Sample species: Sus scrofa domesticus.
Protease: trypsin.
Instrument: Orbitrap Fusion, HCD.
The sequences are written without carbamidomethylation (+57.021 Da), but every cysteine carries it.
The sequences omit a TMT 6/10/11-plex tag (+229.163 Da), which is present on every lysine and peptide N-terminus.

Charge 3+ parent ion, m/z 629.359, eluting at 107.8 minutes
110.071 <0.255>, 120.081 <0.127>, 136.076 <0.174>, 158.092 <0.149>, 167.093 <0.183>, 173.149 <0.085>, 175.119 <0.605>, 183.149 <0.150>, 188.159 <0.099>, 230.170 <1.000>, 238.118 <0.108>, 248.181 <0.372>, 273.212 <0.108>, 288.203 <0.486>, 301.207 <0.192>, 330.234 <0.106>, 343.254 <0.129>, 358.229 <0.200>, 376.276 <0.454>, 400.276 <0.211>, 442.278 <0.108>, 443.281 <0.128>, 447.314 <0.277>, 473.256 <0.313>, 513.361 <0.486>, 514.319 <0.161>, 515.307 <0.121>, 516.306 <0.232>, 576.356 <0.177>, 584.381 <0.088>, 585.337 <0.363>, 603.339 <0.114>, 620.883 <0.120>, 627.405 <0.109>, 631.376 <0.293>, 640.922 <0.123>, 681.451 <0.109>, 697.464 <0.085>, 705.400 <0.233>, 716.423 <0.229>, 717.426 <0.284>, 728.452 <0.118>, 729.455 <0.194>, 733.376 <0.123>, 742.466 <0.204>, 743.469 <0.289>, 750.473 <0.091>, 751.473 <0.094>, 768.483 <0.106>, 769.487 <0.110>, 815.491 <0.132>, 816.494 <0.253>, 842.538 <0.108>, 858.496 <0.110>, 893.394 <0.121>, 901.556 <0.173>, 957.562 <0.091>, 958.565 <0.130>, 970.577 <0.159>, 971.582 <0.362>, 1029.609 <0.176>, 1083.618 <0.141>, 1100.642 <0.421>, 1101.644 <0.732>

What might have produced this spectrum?
GLLPASAENVEEAK
Probability correct: 98%

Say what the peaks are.
intact tag at 230.170 | y1 at 376.276 | b2 at 400.276 | y2 at 447.314 | b3 at 513.361 | y3 at 576.356 | b5 at 681.451 | y4 at 705.400 | b6-H2O at 750.473 | b6 at 768.483
Apparently also in the isolation window: QGVLTLEIR (2+), giving y1 at 175.119 | y2 at 288.203 | b3 at 514.319 | b4 at 627.405 | y5 at 631.376 | b5 at 728.452 | b7 at 970.577